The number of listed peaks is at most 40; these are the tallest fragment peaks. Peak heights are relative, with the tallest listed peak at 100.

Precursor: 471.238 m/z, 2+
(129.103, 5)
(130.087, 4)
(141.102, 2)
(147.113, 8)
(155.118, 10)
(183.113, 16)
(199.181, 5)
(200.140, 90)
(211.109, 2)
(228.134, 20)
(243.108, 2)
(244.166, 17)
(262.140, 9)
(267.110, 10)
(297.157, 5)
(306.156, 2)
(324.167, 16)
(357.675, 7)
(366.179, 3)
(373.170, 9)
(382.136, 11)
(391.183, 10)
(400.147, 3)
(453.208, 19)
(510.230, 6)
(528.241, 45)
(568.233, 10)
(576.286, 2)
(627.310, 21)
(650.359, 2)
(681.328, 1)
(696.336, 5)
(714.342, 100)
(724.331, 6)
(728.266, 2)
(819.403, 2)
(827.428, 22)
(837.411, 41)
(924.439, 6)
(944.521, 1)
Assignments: 714.342 -> y6; 200.140 -> a2; 528.241 -> y4; 827.428 -> y7; 627.310 -> y5; 228.134 -> b2; 453.208 -> int(SVHE); 324.167 -> int(SVH); 382.136 -> int(HED); 391.183 -> y3; 267.110 -> int(HE); 262.140 -> y2; 373.170 -> y3-18; 147.113 -> y1; 357.675 -> y6^2; 510.230 -> y4-18; 129.103 -> y1-18; 297.157 -> b3-18; 696.336 -> y6-18; 130.087 -> y1-17; 366.179 -> int(VHE); 306.156 -> int(SVH-18); 211.109 -> b2-17
Interpretation: NLSVHEDK
How sure: 0.99
Competing matches: none close
Modifications: none
Formula: C39H64N12O15
Cleavages seen: 7 of 7
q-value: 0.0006
Precursor neutral mass: 940.461 Da
Termini: one end was not made by the enzyme

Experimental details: Species listed for the study: Spodoptera frugiperda and Trichoplusia ni. Experimental condition: strain: High Five; material: cells; extract: tryptic peptides, high pH reversed-phase prefractionated; method: MaxQuant Andromeda peak list, HCD FTMS. Digestion enzyme: trypsin. Fragments with a clear isotope pattern were recalculated as singly charged ions.